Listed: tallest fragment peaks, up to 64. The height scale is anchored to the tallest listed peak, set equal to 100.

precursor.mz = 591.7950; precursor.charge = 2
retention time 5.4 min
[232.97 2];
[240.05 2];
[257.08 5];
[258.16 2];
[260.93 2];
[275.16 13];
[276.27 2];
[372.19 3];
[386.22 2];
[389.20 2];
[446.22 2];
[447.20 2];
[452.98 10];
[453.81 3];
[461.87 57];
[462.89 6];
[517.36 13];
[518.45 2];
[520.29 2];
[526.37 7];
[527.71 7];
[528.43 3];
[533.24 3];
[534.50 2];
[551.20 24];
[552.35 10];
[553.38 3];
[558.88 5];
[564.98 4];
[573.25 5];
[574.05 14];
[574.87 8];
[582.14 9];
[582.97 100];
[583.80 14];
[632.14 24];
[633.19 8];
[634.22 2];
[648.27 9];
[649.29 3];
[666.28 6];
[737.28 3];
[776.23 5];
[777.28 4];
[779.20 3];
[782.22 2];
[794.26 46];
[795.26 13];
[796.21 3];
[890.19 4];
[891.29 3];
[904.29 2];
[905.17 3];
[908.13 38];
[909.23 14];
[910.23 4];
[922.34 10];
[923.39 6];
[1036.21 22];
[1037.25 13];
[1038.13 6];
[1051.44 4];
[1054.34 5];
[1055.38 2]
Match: MEKGADFEKK
Confidence in the match: 0.99
Elemental formula: C51H83N13O17S | Intensity explained: 76% | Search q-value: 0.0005 | Measured neutral mass: 1181.575 Da
Ions assigned:
232.97,a2
257.08,y2-H2O
260.93,b2
275.16,y2
372.19,b3-NH3
386.22,y3-H2O
446.22,b4
461.87,y8 2+
517.36,b5 or y9-H2O 2+
533.24,y4-H2O
551.20,y4
552.35,y4 isotope
582.97,precursor-H2O 2+
632.14,b6
633.19,b6 isotope
648.27,y5-H2O
666.28,y5
737.28,y6
776.23,y7-H2O
779.20,b7
794.26,y7
795.26,y7 isotope
890.19,b8-H2O
904.29,y8-H2O
908.13,b8
909.23,b8 isotope
922.34,y8
923.39,y8 isotope
1036.21,b9
1037.25,b9 isotope
1051.44,y9

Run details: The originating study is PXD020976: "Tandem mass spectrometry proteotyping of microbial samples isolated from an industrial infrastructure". The digesting enzyme was trypsin. Spectra were acquired on LTQ Orbitrap. MS2 resolution: low (0.5 m/z tolerance).